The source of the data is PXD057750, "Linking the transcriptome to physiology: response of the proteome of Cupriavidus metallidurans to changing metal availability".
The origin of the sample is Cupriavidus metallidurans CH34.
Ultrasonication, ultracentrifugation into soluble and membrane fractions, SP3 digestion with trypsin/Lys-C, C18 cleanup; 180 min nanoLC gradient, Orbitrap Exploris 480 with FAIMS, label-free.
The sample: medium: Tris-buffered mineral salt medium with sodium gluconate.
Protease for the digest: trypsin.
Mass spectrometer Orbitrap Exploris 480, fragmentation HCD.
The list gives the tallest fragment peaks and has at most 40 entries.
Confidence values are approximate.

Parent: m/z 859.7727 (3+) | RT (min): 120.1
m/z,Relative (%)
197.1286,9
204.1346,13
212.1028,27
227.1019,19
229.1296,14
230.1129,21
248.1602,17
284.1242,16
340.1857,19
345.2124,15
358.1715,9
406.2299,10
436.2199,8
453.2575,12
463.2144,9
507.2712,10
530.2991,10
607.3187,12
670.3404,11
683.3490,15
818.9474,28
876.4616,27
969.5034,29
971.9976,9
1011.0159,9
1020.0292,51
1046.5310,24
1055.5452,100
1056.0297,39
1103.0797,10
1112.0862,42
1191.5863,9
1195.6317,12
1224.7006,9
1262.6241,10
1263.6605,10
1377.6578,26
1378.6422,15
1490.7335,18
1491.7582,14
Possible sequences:
1) ATELGYPELILN(deam)AQTHAAPFYTR	strong
PTMs: deamidation on N12; Calculated mass: 2576.2911 Da; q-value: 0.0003; Protein: Predicted acyltransferase (Rmet_1833, Q1LMB4); Protein positions: 100-122; Observed mass: 2576.296 Da
Assigned peaks: 1377.6578 (y12), 1490.7335 (y13), 284.1242 (b3-H2O), 683.3490 (y5), 1262.6241 (y11), 971.9976 (y17^2), 1191.5863 (y10)